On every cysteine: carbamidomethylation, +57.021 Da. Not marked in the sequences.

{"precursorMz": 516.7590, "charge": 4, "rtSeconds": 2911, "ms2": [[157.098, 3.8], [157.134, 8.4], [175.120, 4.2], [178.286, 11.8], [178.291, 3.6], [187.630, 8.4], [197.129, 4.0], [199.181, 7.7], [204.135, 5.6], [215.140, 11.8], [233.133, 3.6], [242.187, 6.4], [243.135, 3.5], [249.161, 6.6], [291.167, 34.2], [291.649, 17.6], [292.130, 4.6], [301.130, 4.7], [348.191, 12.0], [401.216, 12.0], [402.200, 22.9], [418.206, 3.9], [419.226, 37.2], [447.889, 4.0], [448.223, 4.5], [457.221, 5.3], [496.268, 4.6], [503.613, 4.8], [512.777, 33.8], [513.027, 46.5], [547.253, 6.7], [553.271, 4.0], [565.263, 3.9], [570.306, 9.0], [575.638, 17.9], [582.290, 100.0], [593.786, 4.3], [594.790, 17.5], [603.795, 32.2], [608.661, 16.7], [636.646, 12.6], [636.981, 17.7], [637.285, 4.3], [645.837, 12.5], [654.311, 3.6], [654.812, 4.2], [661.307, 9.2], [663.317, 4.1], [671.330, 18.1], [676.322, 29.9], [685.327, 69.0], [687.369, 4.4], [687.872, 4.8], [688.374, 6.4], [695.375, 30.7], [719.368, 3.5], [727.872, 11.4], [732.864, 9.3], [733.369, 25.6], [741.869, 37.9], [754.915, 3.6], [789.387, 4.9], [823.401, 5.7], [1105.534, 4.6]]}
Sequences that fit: {"GVYHLYKDETYLYQSGK": 0.99}
Mods: none
Monoisotopic mass: 2063.0000 Da
Error: +3.3 ppm
Share of listed intensity explained: 64%
Bonds covered: 11 of 16
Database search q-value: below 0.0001
Neutral mass: 2063.007 Da
Residues whose order the peaks leave open: G1-V2, Y3-H4, K7-E9, G16-K17
Explained peaks: 582.29 [y(5)], 685.33 [b(11)(2+)], 741.87 [b(12)(2+)], 419.23 [y(4)], 291.17 [y(3)], 603.80 [b(10)(2+)], 695.38 [y(6)], 676.32 [b(11)-18(2+)], 733.37 [b(6)], 402.20 [y(4)-17], 636.98 [y(15)(3+) 13C], 291.65 [y(5)(2+)], 594.79 [b(10)-18(2+)], 636.65 [y(15)(3+)], 401.22 [y(4)-18], 348.19 [y(6)(2+)], 732.86 [b(12)-18(2+)], 570.31 [b(5)], 823.40 [b(13)(2+)], 204.14 [y(2)], 457.22 [b(4)], 301.13 [YH internal], 1105.53 [b(9)], 292.13 [YQ internal], 553.27 [b(9)(2+)], 565.26 [y(5)-17], 157.10 [b(2)]

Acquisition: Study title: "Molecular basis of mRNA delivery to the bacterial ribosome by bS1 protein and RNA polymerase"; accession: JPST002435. Organism(s): Escherichia coli. Recorded for this sample: fraction: peptide SEC fraction 10. Peptides were produced with trypsin as the protease. MS instrument: Orbitrap Fusion Lumos | fragmentation: HCD.